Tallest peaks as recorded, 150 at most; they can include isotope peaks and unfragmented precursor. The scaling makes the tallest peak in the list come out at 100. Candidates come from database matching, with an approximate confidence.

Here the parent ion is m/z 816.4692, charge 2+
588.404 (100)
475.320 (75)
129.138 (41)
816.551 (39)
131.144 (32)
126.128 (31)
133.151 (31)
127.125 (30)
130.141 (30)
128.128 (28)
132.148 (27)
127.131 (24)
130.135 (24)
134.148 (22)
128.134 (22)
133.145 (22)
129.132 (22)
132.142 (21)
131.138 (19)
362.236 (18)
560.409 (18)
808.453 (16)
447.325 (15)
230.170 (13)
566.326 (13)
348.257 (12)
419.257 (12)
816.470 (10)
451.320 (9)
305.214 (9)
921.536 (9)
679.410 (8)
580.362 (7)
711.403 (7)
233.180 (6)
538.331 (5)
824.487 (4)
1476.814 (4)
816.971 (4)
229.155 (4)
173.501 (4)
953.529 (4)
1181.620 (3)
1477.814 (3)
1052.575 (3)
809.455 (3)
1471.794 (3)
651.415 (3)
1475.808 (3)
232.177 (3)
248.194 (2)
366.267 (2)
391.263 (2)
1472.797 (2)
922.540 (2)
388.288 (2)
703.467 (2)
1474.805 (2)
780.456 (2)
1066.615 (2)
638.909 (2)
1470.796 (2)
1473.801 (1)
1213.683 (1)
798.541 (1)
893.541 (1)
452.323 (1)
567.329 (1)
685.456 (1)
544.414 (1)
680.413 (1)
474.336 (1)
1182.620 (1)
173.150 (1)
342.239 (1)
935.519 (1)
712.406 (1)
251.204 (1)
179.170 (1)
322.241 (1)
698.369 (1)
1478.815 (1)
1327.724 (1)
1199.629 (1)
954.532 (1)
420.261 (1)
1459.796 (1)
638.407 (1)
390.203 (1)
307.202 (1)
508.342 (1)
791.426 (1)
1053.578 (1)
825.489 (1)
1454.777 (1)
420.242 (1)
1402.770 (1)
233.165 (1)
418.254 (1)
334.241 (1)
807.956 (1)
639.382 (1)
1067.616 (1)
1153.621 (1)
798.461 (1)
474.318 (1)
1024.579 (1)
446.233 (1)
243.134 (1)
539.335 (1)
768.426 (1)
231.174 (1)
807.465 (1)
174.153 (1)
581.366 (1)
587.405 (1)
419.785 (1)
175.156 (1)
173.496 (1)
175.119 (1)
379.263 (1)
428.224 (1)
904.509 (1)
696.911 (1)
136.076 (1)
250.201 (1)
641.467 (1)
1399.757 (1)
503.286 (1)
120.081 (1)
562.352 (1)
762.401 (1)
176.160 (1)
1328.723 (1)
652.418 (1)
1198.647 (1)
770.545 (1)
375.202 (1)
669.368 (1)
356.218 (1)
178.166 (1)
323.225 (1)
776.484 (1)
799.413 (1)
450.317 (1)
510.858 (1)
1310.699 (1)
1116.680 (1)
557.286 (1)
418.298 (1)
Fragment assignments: y1 = 451.320, y2 = 580.362, y3 = 711.403, y4 = 824.487, y5 = 953.529, y6 = 1066.615, y7 = 1213.683, b1 = 419.257, b2 = 566.326, b3 = 679.410, b4 = 808.453, b5 = 921.536, b6 = 1052.575, b7 = 1181.620, y2-H2O = 562.352, y5-H2O = 935.519, b4-NH3 = 791.426, b5-NH3 = 904.509, a1 = 391.263, a2 = 538.331, a3 = 651.415, a4 = 780.456, a5 = 893.541, a6 = 1024.579, a7 = 1153.621, prec-H2O^2+ = 807.465, prec-NH3^2+ = 807.956, prec^2+ = 816.470, IEL internal = 356.218, FIE internal = 390.203, FIEL internal = 503.286, immonium F = 120.081, cleaved tag = 305.214, reporter ion = 126.128, reporter ion = 127.125, reporter ion = 127.131, reporter ion = 128.128, reporter ion = 128.134, reporter ion = 129.132, reporter ion = 129.138, reporter ion = 130.135, reporter ion = 130.141, reporter ion = 131.138, reporter ion = 131.144, reporter ion = 132.142, reporter ion = 132.148, reporter ion = 133.145, reporter ion = 133.151, reporter ion = 134.148, b1 13C = 420.261, y1 13C = 452.323, a2 13C = 539.335, b2 13C = 567.329, y2 13C = 581.366, a3 13C = 652.418, b3 13C = 680.413, y3 13C = 712.406, b4 13C = 809.455, prec^2+ 13C = 816.971, y4 13C = 825.489, b5 13C = 922.540, y5 13C = 954.532, b6 13C = 1053.578, y6 13C = 1067.616, b7 13C = 1182.620
Proposed sequence: (tmtpro)-NFIELMEK(tmtpro) [confident, 99%]
Modified residues: a TMTpro tag on the N-terminus and a TMTpro tag on K8; Mass error: -0.7 ppm; Share of listed intensity explained: 61%; Cleavages seen: 7 of 7; Stretches of unproven order: none

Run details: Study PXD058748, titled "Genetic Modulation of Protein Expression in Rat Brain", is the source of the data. Sample: Rattus norvegicus. The sample: material: whole brain. Digestion was done with trypsin. Spectra were recorded on Orbitrap Fusion using HCD fragmentation.